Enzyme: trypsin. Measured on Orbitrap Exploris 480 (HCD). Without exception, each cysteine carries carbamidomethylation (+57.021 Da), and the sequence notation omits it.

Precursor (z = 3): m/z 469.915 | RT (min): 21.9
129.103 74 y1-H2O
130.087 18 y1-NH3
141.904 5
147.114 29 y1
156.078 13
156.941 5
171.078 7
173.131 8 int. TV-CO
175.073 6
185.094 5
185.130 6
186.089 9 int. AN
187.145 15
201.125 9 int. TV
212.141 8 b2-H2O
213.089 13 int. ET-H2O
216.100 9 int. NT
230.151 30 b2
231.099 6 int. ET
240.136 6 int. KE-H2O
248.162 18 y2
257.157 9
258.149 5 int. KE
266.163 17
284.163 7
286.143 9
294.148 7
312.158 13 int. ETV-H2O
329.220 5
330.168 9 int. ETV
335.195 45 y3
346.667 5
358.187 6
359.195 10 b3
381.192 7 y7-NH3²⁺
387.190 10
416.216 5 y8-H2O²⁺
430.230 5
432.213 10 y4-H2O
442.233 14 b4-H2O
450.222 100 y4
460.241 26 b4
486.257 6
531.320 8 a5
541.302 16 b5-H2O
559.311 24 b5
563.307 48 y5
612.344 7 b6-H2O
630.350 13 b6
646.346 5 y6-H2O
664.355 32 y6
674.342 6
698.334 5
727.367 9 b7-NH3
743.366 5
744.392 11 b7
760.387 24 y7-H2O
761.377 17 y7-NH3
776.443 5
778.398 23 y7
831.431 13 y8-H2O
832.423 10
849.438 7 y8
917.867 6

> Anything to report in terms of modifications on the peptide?
No, nothing to report.

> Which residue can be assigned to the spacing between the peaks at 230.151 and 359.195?
The difference is 129.044, which corresponds to glutamate (E), residue mass 129.043.

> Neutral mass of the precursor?
First m/z − 1.00728, then × 3: 1406.723 Da.

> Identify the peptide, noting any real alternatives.
TKETVANTIDSTK (0.99)

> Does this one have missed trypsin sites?
1: after K2.

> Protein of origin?
Perilipin-4-like isoform X1 (LOC113502218, A0A7E5WFK9), residues 809 to 821.

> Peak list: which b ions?
b2, b3, b4, b5, b6 and b7.

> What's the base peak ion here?
m/z 450.222 is due to y4, that is, the last 4 residues (DSTK), charge 1+.